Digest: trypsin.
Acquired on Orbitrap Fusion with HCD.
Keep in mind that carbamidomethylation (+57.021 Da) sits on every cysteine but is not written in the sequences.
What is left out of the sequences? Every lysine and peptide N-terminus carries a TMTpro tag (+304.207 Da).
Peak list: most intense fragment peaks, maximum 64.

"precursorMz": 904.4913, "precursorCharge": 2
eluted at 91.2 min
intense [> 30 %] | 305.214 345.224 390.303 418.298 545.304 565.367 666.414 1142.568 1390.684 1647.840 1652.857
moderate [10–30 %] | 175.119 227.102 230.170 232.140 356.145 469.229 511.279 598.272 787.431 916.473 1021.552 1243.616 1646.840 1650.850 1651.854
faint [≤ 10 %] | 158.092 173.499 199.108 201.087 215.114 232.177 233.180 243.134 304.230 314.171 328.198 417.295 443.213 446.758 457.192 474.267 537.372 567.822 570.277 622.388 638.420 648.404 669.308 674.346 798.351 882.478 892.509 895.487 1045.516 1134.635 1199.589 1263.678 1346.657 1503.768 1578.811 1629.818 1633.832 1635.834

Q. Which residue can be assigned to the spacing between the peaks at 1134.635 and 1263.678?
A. Measured gap 129.043 versus residue mass 129.043: a match to glutamate (E).

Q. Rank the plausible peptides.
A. IFTPEELEAEIGR (confidence 0.99)

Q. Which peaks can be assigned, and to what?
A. 175.119 -> y1 +R | 232.140 -> y2 +G | 345.224 -> y3 +I | 474.267 -> y4 +E | 545.304 -> y5 +A | 674.346 -> y6 +E | 787.431 -> y7 +L | 916.473 -> y8 +E | 1045.516 -> y9 +E | 1142.568 -> y10 +P | 1243.616 -> y11 +T | 1390.684 -> y12 +F | 418.298 -> b1 +I | 565.367 -> b2 +F | 666.414 -> b3 +T | 892.509 -> b5 +PE | 1021.552 -> b6 +E | 1134.635 -> b7 +L | 1263.678 -> b8 +E | 158.092 -> y1-NH3 | 215.114 -> y2-NH3 | 328.198 -> y3-NH3 | 648.404 -> b3-H2O | 390.303 -> a1 | 537.372 -> a2 | 638.420 -> a3 | 895.487 -> p-H2O++ | 199.108 -> int TP | 201.087 -> int EA | 227.102 -> int PE | 243.134 -> int EL | 314.171 -> int LEA | 356.145 -> int PEE | 443.213 -> int ELEA | 457.192 -> int TPEE | 469.229 -> int PEEL | 598.272 -> int PEELE | 669.308 -> int PEELEA | 305.214 -> whole tag